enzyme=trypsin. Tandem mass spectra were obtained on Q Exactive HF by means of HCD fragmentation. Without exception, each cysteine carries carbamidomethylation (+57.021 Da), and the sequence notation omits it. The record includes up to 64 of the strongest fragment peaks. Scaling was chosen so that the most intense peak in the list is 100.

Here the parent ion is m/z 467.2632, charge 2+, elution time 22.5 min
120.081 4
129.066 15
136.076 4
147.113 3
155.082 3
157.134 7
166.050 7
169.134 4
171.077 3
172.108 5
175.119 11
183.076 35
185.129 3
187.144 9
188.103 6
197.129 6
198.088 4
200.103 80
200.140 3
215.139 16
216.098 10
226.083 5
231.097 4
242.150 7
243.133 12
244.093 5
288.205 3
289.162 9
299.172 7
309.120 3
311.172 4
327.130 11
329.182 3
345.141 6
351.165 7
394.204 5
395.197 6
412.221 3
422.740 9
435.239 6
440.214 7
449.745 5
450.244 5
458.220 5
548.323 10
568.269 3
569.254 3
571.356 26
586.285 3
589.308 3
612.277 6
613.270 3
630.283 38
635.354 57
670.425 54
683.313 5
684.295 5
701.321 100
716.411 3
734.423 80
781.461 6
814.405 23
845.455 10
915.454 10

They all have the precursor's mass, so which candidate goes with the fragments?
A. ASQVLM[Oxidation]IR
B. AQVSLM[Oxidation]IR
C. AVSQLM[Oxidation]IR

Answer: B

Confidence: 99%
Identified fragments:
* 172.108 = a2
* 175.119 = y1
* 183.076 = b2-NH3
* 200.103 = b2
* 288.205 = y2
* 299.172 = b3
* 422.740 = y7-H2O++
* 435.239 = y3
* 548.323 = y4
* 571.356 = y5-CH4SO
* 635.354 = y5
* 670.425 = y6-CH4SO
* 716.411 = y6-H2O
* 734.423 = y6
* 845.455 = y7-NH3